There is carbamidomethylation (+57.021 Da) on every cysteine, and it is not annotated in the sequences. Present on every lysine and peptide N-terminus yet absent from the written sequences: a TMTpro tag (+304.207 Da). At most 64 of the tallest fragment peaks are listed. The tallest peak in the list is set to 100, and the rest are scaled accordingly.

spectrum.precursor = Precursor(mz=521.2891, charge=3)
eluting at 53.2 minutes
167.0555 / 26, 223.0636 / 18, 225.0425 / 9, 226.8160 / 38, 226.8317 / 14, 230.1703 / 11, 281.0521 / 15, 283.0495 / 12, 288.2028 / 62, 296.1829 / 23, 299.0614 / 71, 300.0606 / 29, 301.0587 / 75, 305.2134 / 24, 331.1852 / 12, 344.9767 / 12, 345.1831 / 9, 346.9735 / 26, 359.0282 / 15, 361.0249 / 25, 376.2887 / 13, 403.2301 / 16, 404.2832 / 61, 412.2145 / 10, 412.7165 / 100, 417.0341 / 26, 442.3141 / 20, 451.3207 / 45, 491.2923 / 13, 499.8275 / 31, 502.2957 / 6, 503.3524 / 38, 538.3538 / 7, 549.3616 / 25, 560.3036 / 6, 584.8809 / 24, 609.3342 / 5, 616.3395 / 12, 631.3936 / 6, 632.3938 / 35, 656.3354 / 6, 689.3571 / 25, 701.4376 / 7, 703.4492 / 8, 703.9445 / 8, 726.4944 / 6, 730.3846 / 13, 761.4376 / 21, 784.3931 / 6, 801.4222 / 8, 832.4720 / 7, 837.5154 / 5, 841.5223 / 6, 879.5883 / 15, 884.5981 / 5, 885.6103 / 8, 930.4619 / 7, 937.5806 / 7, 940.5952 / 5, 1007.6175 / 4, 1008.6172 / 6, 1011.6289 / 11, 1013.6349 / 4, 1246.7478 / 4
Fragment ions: [(288.2028, "y2"), (403.2301, "y3"), (502.2957, "y4"), (616.3395, "y5"), (730.3846, "y6"), (801.4222, "y7"), (930.4619, "y8"), (404.2832, "b1"), (503.3524, "b2"), (632.3938, "b3"), (761.4376, "b4"), (832.4720, "b5"), (784.3931, "y7-NH3"), (376.2887, "a1"), (305.2134, "intact tag")]
Interpretation: VVEEANNVDIR [very strong]
Theoretical neutral mass: 1560.8432 Da | Intensity explained: 27% | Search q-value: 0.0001 | Measured neutral mass: 1560.845 Da | Order taken from the database: I10-R11

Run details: The proteins had been digested by trypsin. Instrument | Orbitrap Fusion Lumos.